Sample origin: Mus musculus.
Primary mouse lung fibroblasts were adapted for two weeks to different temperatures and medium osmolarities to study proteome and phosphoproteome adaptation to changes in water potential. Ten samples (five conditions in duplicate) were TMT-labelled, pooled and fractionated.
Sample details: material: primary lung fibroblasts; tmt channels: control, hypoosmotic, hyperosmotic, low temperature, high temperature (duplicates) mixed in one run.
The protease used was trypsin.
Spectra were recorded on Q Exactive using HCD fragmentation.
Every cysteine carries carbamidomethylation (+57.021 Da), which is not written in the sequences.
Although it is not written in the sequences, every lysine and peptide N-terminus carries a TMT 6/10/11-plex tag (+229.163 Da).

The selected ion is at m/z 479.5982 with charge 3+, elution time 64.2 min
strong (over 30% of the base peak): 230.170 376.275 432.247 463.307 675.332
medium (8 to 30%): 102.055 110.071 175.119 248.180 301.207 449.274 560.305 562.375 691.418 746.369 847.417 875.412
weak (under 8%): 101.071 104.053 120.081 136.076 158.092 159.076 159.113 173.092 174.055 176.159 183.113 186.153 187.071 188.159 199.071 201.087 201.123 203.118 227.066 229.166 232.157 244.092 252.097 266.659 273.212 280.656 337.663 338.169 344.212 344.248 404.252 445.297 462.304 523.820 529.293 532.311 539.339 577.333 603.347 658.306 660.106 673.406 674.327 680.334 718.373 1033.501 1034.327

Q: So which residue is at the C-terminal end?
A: The residue is lysine (K).

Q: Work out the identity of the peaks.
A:
imm. Q: 101.071
imm. E: 102.055
imm. M: 104.053
internal-DA-CO: 159.076
internal-AE-CO: 173.092
internal-DA: 187.071
internal-AE: 201.087
intact tag: 230.170
y2 2+: 232.157
internal-QD: 244.092
a1: 273.212
b1: 301.207
y1: 376.275
a2: 404.252
b2: 432.247
y2-H2O: 445.297
y2: 463.307
a3: 532.311
b3: 560.305
y3: 562.375
b4-NH3: 658.306
y4-H2O: 673.406
b4: 675.332
y4: 691.418
a5: 718.373
b5: 746.369
a6: 847.417
b6: 875.412

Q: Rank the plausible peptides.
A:
1. AMQDAEVSK	0.99

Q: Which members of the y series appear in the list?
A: y1, y2, y3 and y4.

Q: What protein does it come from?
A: Stress-70 protein, mitochondrial (Hspa9, P38647), residues 369 to 377.